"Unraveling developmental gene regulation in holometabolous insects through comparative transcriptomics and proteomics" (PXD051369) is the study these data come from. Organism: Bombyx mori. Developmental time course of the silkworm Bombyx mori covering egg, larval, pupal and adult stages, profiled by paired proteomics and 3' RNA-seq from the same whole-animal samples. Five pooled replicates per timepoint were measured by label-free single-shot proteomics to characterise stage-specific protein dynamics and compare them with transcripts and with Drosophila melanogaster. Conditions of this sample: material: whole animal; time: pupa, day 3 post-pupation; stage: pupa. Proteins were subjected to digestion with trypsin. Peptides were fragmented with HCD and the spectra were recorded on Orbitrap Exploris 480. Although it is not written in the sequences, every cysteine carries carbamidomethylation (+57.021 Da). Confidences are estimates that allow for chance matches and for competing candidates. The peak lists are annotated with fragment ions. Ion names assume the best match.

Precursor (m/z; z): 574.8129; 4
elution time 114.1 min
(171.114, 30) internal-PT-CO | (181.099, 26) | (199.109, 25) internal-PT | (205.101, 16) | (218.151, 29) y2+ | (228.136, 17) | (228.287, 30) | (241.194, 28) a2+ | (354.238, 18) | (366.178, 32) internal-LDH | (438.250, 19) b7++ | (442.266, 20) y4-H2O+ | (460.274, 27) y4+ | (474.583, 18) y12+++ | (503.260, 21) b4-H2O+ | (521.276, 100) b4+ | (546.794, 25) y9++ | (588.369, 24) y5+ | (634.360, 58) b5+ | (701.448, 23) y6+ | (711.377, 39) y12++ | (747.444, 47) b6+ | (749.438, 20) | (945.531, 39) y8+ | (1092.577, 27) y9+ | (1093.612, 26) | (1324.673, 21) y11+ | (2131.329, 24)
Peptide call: [+42.0106]-LLDHILQPTMFEDIKEIAK
Match probability: 0.85
PTMs: acetylation on the N-terminus
Elemental formula: C105H170N24O31S
Calculated monoisotopic mass: 2295.2185 Da
Intensity explained: 79%
Backbone bonds with an ion: 11 of 18
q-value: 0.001
Residues the ladder does not order: L1-H4, T9-M10, E12-D13, E16-I17, A18-K19